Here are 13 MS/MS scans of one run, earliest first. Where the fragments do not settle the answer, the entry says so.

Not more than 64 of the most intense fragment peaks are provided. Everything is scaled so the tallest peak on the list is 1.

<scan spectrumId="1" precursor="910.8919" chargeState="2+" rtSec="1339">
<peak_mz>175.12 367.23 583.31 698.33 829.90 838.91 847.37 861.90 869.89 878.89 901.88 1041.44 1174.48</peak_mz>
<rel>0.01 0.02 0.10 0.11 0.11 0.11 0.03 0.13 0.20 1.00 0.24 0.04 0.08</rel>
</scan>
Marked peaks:
175.12  y1
847.37  y7
367.23  b1
583.31  b3
698.33  b4
1174.48  y10-CH4SO
861.90  parent-H3PO4++
878.89  parent-CH4SO++
901.88  parent-H2O++
Best hit: (+229.16)-HTDDEM(+15.99)TGY(+79.97)VATR
Certainty: leaning
Other candidates: (+229.16)-HTDDEM(+15.99)T(+79.97)GYVATR - doubtful; (+229.16)-HTDDEM(+15.99)TGYVAT(+79.97)R - doubtful
The fragments leave the site open.

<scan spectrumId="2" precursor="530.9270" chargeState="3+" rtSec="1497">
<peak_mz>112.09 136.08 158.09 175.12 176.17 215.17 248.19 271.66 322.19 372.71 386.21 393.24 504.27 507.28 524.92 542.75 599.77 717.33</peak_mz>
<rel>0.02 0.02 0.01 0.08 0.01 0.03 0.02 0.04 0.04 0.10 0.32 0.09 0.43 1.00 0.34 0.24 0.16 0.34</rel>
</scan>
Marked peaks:
175.12  y1
386.21  y3
271.66  y4++
322.19  y5++
372.71  y6++
542.75  y8++
599.77  y9++
507.28  b2
158.09  y1-NH3
524.92  parent-H2O+++
112.09  R-NH3 immonium
136.08  Y immonium
Best hit: (+229.16)-YNPY(+79.97)TTRPNR
Certainty: confident

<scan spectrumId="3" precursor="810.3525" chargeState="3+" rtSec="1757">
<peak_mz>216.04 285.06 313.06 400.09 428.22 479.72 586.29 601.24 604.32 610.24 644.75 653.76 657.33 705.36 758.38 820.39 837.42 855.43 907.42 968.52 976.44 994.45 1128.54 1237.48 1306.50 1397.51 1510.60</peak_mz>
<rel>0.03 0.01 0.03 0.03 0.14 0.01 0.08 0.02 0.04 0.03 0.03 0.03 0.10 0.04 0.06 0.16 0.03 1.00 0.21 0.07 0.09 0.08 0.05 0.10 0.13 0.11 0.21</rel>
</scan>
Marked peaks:
604.32  b4
705.36  b5
820.39  b6
907.42  b7
994.45  b8
1237.48  b9
1397.51  b10
1510.60  b11
428.22  y4-H2O
586.29  y6-CH4SO
657.33  y7-CH4SO
758.38  y8-CH4SO
855.43  y9-CH4SO
968.52  y10-CH4SO
1128.54  y11-CH4SO
976.44  b8-H2O
216.04  Y(ph) immonium
Best hit: (+229.16)-TASDTDSSY(+79.97)C(+57.02)IPTAGM(+15.99)SPSR
Certainty: leaning
Other candidates: (+229.16)-TASDTDSSYC(+57.02)IPTAGM(+15.99)S(+79.97)PSR - doubtful
The fragments leave the site open.

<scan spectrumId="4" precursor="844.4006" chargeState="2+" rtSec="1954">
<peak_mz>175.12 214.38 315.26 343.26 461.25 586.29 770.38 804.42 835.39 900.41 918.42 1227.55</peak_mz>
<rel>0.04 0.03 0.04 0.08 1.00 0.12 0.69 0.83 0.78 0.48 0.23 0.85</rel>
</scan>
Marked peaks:
175.12  y1
461.25  y4
770.38  y7
586.29  b2
918.42  b6
1227.55  b9
900.41  b6-H2O
835.39  parent-H2O++
Best hit: (+229.16)-IY(+79.97)ASSSPPDTGQR
Certainty: fairly confident

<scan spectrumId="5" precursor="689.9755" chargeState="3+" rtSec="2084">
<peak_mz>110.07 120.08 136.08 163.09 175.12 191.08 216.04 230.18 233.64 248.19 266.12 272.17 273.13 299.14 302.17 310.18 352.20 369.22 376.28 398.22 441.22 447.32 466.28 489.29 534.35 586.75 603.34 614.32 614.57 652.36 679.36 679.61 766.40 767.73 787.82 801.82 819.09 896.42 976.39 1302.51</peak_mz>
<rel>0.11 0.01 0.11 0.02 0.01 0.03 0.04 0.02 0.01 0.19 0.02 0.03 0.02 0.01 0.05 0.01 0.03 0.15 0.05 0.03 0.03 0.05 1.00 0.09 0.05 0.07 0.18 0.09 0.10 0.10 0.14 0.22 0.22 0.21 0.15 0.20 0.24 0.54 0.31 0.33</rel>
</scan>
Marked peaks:
175.12  y1
272.17  y2
369.22  y3
466.28  y4
233.64  y4++
603.34  y5
302.17  y5++
766.40  y6
586.75  y8++
489.29  b3
652.36  b4
896.42  b6
1302.51  b8
801.82  b10++
352.20  y3-NH3
110.07  H immonium
136.08  Y immonium
216.04  Y(ph) immonium
Best hit: (+229.16)-STAYEDYY(+79.97)YHPPPR
Certainty: leaning
Other candidates: (+229.16)-STAYEDY(+79.97)YYHPPPR - doubtful
The fragments leave the site open.

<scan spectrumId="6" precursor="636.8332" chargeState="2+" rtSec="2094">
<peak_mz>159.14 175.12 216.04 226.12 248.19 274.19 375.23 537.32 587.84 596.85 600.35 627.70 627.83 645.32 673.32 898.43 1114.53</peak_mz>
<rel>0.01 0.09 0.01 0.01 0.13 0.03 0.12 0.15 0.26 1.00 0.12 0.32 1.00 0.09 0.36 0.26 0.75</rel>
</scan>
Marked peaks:
175.12  y1
274.19  y2
375.23  y3
600.35  y5
673.32  b3
898.43  b5
645.32  a3
587.84  parent-H3PO4++
627.83  parent-H2O++
226.12  int. PQ
216.04  Y(ph) immonium
Best hit: (+229.16)-SY(+79.97)LPQTVR
Certainty: fairly confident

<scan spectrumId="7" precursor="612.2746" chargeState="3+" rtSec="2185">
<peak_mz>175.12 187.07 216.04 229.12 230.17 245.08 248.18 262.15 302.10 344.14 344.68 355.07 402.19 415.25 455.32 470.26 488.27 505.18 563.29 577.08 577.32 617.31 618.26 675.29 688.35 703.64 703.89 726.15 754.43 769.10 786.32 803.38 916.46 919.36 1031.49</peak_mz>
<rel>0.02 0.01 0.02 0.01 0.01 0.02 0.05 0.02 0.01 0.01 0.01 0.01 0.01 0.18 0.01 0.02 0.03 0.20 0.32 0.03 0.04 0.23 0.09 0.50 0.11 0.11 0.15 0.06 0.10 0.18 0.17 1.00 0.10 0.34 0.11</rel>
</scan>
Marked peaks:
175.12  y1
262.15  y2
505.18  y3
618.26  y4
675.29  y5
919.36  y7
488.27  b3
617.31  b4
688.35  b5
803.38  b6
916.46  b7
1031.49  b8
786.32  y6-H2O
470.26  b3-H2O
187.07  int. AD
229.12  int. DI
245.08  int. DE
302.10  int. DEG
344.14  int. DID
216.04  Y(ph) immonium
230.17  intact tag
Best hit: (+229.16)-NGSEADIDEGLY(+79.97)SR
Certainty: confident

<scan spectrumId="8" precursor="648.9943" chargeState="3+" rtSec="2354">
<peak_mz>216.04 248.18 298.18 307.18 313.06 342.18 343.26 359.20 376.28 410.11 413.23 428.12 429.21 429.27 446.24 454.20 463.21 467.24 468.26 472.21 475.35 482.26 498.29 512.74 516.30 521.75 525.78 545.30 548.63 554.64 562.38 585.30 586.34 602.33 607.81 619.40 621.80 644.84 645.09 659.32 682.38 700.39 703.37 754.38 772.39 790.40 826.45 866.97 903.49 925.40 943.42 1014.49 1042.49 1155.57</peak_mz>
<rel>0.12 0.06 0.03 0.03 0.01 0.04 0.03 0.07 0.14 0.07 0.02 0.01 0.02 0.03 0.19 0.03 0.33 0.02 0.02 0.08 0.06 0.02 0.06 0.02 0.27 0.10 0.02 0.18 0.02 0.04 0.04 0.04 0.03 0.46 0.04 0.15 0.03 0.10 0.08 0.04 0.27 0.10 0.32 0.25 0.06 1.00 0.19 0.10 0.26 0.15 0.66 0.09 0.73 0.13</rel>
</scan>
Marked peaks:
359.20  y3
446.24  y4
545.30  y5
602.33  y6
703.37  y7
790.40  y8
903.49  y9
429.27  b2
516.30  b3
700.39  b5
943.42  b6
1042.49  b7
1155.57  b8
342.18  y3-NH3
429.21  y4-NH3
585.30  y6-NH3
772.39  y8-H2O
682.38  b5-H2O
925.40  b6-H2O
1014.49  a7
410.11  int. PSY(+79.97)-H2O
428.12  int. PSY(+79.97)
216.04  Y(ph) immonium
Best hit: (+229.16)-AQSPSY(+79.97)VISTGVSPSR
Certainty: confident

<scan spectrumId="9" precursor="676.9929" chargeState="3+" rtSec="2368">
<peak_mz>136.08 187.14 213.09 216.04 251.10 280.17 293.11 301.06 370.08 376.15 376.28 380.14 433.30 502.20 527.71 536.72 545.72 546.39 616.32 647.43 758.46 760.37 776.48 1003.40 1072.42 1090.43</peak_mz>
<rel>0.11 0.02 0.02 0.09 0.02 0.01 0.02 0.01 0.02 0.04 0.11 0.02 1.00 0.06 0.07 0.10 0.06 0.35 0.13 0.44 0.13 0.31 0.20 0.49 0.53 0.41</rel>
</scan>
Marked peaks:
376.28  y1
433.30  y2
546.39  y3
647.43  y4
776.48  y5
616.32  b4
760.37  b6
1003.40  b7
1090.43  b8
758.46  y5-H2O
1072.42  b8-H2O
251.10  int. SY
293.11  int. YE
301.06  int. GY(+79.97)
380.14  int. SYE
136.08  Y immonium
216.04  Y(ph) immonium
Best hit: (+229.16)-SPSDSGY(+79.97)SYETIGK(+229.16)
Certainty: confident

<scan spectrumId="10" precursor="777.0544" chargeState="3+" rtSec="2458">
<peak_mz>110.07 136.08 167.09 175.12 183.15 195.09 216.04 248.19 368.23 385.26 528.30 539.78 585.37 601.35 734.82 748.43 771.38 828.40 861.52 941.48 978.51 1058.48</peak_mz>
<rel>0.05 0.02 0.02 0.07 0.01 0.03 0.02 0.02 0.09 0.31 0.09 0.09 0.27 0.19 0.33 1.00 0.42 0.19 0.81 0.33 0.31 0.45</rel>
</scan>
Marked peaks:
175.12  y1
385.26  y3
585.37  y5
748.43  y6
861.52  y7
528.30  y9++
601.35  b4
1058.48  b7
734.82  b11++
368.23  y3-NH3
771.38  parent-NH3+++
167.09  int. GH-CO
195.09  int. GH
110.07  H immonium
136.08  Y immonium
216.04  Y(ph) immonium
Best hit: (+42.01)-SGGK(+229.16)Y(+79.97)VDSEGHLYTVPIR
Certainty: tentative
Other candidates: (+42.01)-SGGK(+229.16)YVDS(+79.97)EGHLYTVPIR - doubtful
The fragments leave the site open.

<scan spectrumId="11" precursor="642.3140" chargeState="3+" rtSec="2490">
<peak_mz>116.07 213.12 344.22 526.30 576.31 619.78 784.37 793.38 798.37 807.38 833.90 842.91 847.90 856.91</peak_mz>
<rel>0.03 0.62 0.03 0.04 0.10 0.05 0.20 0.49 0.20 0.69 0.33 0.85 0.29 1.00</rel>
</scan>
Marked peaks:
116.07  y1
213.12  y2
576.31  b3
807.38  b11++
856.91  b12++
619.78  b8-H2O++
798.37  b11-H2O++
847.90  b12-H2O++
Best hit: (+229.16)-NMTPY(+79.97)RSPPPYVPP
Certainty: leaning
Other candidates: (+229.16)-NMTPYRSPPPY(+79.97)VPP - doubtful
The fragments leave the site open.

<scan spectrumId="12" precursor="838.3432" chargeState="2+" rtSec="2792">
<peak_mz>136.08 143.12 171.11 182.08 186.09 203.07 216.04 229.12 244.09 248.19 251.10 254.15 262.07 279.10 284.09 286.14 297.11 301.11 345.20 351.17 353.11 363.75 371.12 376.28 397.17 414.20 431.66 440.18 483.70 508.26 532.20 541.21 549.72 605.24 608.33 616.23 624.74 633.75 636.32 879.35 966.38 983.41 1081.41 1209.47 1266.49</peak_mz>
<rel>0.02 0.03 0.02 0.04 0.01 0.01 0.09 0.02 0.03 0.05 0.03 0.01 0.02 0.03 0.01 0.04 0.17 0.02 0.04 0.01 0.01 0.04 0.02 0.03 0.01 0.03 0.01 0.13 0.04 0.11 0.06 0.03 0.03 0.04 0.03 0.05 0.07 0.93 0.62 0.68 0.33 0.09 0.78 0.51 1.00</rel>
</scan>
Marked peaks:
182.08  y1
297.11  y2
508.26  b2
636.32  b3
879.35  b4
966.38  b5
1081.41  b6
1209.47  b7
1266.49  b8
279.10  y2-H2O
608.33  a3
143.12  int. GI-CO
171.11  int. GI
186.09  int. QG
203.07  int. SD
229.12  int. ID
244.09  int. DQ
286.14  int. GID
301.11  int. DQG
414.20  int. DQGI
136.08  Y immonium
216.04  Y(ph) immonium
Best hit: (+229.16)-DYQY(+79.97)SDQGIDY
Certainty: confident

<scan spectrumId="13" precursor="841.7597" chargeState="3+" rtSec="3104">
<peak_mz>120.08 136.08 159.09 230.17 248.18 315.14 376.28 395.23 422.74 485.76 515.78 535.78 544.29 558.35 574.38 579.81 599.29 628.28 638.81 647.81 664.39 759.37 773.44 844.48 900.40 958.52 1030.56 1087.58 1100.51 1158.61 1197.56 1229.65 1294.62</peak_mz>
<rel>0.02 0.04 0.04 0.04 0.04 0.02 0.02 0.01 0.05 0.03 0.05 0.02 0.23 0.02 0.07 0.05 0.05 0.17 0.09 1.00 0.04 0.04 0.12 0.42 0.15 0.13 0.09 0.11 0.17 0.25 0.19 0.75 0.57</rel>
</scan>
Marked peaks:
628.28  y4
900.40  y7
1100.51  y9
1197.56  y10
599.29  y10++
1294.62  y11
647.81  y11++
558.35  b3
773.44  b5
844.48  b6
1030.56  b7
1087.58  b8
1158.61  b9
1229.65  b10
638.81  y11-H2O++
315.14  int. AWG
395.23  int. PPSL
136.08  Y immonium
159.09  W immonium
230.17  intact tag
Best hit: (+229.16)-LNTTNAWGAAPPSLGSQPLY(+79.97)R
Certainty: confident

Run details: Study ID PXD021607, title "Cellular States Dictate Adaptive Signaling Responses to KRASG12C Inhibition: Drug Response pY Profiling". The material is from Homo sapiens. The study asks how KRAS G12C mutant lung cancer cell lines adapt their signaling after short-term treatment with the covalent KRAS G12C inhibitor ARS-1620. Phosphotyrosine peptides from untreated and treated cell lines were enriched, TMT-multiplexed and profiled to compare signaling between epithelial and mesenchymal subtypes. Recorded for this sample: material: KRAS G12C lung cancer cell lines; genotype: KRAS G12C; extract: phosphotyrosine peptide enrichment (anti-pY-1000 and IMAC). The peptides result from digestion with trypsin. The instrument used was Q Exactive.